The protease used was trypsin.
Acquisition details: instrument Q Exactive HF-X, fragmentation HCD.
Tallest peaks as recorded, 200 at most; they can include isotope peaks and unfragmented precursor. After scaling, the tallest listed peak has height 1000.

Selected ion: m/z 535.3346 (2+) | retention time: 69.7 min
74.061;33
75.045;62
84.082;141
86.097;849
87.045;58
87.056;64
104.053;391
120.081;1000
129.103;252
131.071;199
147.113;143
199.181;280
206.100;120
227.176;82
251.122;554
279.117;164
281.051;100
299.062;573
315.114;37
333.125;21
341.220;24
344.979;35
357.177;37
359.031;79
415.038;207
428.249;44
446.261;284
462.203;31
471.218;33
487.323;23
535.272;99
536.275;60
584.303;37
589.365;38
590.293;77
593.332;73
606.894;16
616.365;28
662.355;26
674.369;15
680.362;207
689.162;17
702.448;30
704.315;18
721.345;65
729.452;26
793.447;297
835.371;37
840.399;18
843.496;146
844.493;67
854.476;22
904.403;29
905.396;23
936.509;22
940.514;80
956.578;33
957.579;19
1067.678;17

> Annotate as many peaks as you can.
147.11  y1 +K
487.32  y4 +NII
616.37  y5 +E
729.45  y6 +I
843.50  y7 +N
956.58  y8 +L
227.18  b2 +IL
341.22  b3 +N
129.10  y1-18
680.36  b6-17
793.45  b7-17
199.18  a2
357.18  int(NIE)
471.22  int(NIEN)
84.08  immonium K-17
86.10  immonium L/I
87.06  immonium N
844.49  y7 isotope
957.58  y8 isotope

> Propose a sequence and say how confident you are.
1. ILNIENIIK | almost certain

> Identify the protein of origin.
Uncharacterized protein (PF3D7_0616300, C6KT04), residues 196 to 204.